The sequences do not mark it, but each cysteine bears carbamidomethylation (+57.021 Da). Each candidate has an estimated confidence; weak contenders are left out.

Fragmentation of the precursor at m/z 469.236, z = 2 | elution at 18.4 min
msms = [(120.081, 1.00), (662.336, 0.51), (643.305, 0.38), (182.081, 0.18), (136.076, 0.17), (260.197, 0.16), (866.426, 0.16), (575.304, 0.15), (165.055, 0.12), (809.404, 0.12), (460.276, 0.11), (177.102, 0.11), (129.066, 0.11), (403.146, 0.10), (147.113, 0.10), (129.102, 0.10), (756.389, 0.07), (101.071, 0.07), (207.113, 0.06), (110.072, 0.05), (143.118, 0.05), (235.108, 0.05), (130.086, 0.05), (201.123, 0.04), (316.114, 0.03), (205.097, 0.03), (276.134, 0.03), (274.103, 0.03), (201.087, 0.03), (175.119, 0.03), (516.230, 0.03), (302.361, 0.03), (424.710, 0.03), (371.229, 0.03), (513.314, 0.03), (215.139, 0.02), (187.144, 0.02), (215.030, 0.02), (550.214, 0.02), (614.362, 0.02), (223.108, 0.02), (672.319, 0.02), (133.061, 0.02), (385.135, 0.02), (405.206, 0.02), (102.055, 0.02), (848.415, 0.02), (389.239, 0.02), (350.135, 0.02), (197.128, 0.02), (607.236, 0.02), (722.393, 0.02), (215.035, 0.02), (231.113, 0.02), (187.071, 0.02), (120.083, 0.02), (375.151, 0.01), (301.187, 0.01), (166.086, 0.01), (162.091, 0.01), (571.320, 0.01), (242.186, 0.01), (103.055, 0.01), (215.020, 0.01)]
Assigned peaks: a(2)+ at 101.071 | F immonium at 120.081 | b(2)+ at 129.066 | y(1)-H2O+ at 129.102 | y(1)-NH3+ at 130.086 | y(1)+ at 147.113 | int(GF-CO) at 177.102 | int(DA) at 187.071 | int(AQ(deam)) at 201.087 | int(GF) at 205.097 | int(FS-CO) at 207.113 | int(FS) at 235.108 | y(2)-H2O+ at 242.186 | y(2)+ at 260.197 | int(SDA) at 274.103 | b(3)+ at 276.134 | int(DAQ(deam)) at 316.114 | int(FSD) at 350.135 | y(3)-H2O+ at 371.229 | y(3)+ at 389.239 | int(SDAQ(deam)) at 403.146 | y(7)++ at 405.206 | y(8)-H2O++ at 424.710 | y(4)+ at 460.276 | y(5)+ at 575.304 | y(6)+ at 662.336 | y(7)+ at 809.404 | y(8)-H2O+ at 848.415 | y(8)+ at 866.426
ID: AGFSDAQ(deam)IK (near certain)
PTMs: deamidation on Q7
Chemical formula: C41H64N10O15
Monoisotopic mass: 936.4553 Da
Share of listed intensity explained: 67%
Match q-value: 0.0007
Measured neutral mass: 936.457 Da

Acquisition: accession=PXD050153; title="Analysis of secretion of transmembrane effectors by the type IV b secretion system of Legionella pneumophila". Sample species: Legionella pneumophila. Protein cleavage by trypsin. The mass spectrometer used was Q Exactive, with HCD as the fragmentation method.